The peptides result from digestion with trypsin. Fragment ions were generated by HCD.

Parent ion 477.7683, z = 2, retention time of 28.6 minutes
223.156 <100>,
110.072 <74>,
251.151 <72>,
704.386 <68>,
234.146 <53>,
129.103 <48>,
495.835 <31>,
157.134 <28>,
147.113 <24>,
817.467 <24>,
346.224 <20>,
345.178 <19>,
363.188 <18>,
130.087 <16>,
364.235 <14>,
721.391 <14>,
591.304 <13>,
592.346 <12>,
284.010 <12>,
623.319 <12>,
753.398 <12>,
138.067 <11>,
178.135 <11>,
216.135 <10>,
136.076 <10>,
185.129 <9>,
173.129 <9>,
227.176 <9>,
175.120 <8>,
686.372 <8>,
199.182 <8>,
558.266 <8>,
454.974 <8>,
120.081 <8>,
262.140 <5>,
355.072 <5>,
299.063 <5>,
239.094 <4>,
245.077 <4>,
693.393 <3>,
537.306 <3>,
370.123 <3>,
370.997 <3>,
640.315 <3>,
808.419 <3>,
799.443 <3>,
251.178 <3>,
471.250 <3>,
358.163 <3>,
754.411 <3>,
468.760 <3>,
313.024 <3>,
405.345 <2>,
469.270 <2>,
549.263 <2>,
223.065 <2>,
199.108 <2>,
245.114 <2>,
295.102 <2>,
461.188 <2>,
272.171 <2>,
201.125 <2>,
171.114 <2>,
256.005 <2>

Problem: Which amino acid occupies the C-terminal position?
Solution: That is lysine (K).

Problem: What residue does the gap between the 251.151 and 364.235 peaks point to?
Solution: The peaks are 113.084 apart, matching leucine or isoleucine (L/I) with residue mass 113.084.

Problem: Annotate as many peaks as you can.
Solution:
  110.072 imm(H)
  129.103 y1-H2O
  130.087 y1-NH3
  147.113 y1
  199.182 int(IL-CO)
  216.135 y2-H2O
  223.156 a2
  227.176 int(IL)
  234.146 y2
  245.077 int(N[Deamidated]E)
  251.151 b2
  345.178 y3-H2O
  346.224 b3-H2O
  358.163 int(IN[Deamidated]E)
  363.188 y3
  364.235 b3
  461.188 y4-NH3
  468.760 precursor-H2O++
  591.304 y5
  592.346 b5
  686.372 y6-H2O
  693.393 a6
  704.386 y6
  721.391 b6
  808.419 b7
  817.467 y7

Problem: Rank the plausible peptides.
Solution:
#1 HILIN[Deamidated]ESK (very high)

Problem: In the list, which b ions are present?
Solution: b2, b3, b5, b6 and b7.

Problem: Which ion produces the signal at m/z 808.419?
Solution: m/z 808.419, ion b7, the first 7 residues (HILINES), charge 1+.